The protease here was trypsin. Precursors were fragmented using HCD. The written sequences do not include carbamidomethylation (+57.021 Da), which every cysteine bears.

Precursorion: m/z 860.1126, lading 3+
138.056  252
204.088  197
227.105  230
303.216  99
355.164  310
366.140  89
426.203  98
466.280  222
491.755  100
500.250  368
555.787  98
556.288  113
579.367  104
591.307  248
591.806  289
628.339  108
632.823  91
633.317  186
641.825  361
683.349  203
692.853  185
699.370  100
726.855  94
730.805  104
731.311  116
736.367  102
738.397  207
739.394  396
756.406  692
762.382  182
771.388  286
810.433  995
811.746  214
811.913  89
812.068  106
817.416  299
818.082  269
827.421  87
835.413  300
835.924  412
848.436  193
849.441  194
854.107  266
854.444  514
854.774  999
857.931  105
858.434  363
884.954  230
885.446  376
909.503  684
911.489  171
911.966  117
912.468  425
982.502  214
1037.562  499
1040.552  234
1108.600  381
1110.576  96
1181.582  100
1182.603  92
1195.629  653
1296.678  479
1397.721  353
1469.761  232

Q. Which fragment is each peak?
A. 227.11 -> PE internal | 303.22 -> y2 | 355.16 -> QPE internal | 426.20 -> PEQA internal | 466.28 -> y3 | 491.76 -> b8^2 | 500.25 -> b4 | 555.79 -> b9^2 | 556.29 -> b9^2+i | 579.37 -> y4 | 591.31 -> b10^2 | 591.81 -> b10^2+i | 628.34 -> b5 | 632.82 -> b11-H2O^2 | 633.32 -> b11-NH3^2 | 641.83 -> b11^2 | 683.35 -> b12-H2O^2 | 699.37 -> y12^2 | 726.86 -> b13-H2O^2 | 738.40 -> b6-H2O | 739.39 -> y5 | 756.41 -> b6 | 762.38 -> b14-H2O^2 | 771.39 -> b14^2 | 810.43 -> y6 | 835.41 -> b15^2 | 854.11 -> parent-H2O^3 | 854.44 -> parent-NH3^3 | 854.77 -> parent-NH3^3+i | 884.95 -> b16^2 | 909.50 -> y7 | 911.97 -> y16^2 | 982.50 -> b8 | 1037.56 -> y8 | 1108.60 -> y9 | 1110.58 -> b9 | 1181.58 -> b10 | 1195.63 -> y10 | 1296.68 -> y11 | 1397.72 -> y12

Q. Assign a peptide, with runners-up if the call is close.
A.
1. VREDKQPEQATTSAQVACLYRK (confident, 99%)